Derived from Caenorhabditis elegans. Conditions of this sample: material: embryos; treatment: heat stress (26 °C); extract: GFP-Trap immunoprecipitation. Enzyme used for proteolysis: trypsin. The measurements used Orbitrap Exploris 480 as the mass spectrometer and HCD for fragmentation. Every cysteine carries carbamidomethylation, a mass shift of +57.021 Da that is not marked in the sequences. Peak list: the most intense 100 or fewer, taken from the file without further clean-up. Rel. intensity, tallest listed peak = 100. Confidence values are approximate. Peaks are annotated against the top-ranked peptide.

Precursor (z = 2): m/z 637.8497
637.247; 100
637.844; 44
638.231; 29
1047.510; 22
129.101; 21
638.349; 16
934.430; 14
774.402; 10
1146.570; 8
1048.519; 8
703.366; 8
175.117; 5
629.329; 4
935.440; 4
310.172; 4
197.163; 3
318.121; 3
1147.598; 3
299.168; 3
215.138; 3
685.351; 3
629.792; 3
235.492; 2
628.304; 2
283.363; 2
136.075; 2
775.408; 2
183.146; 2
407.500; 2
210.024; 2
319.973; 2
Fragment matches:
175.12	y1
629.33	parent-NH3++
637.84	parent++
638.35	parent++ M+1
685.35	y7-H2O
703.37	y7
774.40	y8
775.41	y8 M+1
934.43	y9
935.44	y9 M+1
1047.51	y10
1048.52	y10 M+1
1146.57	y11
Putative peptide: KVLCAGTAELGR
How sure: 90%
Modified residues: only the fixed ones
Precursor mass error: +2.8 ppm
Intensity explained: 44%
Bonds covered: 6 of 11
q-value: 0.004
Taxon: Caenorhabditis elegans
Observed mass: 1273.685 Da
Order not fixed by the main ion series: G6-G11